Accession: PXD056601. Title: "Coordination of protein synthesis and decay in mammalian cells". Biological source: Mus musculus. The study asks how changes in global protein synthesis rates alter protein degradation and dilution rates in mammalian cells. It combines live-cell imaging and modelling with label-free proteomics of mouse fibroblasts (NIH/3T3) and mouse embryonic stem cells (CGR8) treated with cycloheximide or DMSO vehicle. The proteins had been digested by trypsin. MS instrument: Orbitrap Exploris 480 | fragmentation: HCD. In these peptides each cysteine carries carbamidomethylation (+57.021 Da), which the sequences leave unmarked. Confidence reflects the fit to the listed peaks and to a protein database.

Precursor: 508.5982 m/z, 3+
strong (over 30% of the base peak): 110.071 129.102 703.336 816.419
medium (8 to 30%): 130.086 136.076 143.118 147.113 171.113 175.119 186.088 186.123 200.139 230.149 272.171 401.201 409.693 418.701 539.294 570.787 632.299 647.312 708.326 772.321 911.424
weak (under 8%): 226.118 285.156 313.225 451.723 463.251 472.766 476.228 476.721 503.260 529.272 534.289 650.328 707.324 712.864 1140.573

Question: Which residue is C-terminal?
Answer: Lysine, symbol K.

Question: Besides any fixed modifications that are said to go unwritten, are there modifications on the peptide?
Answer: No, none.

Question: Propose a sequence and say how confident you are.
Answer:
1. VANVTKEDQPGHTK, probability 99%

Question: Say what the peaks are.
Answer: {"immonium H": 110.071, "y1-H2O": 129.102, "y1-NH3": 130.086, "a2": 143.118, "y1": 147.113, "b2": 171.113, "y2-H2O": 230.149, "b3": 285.156, "y5": 539.294, "y10²⁺": 570.787, "y6-NH3": 650.328, "y13²⁺": 712.864, "y8": 911.424, "y10": 1140.573}

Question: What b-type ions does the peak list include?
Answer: b2 and b3.

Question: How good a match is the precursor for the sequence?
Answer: The calculated m/z comes out at 508.5986, for an error of -0.8 ppm.

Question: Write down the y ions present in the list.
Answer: y1, y5, y8, y10 and y13.

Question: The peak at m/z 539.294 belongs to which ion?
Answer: The signal at m/z 539.294 corresponds to y5, namely the last 5 residues (PGHTK), charge 1+.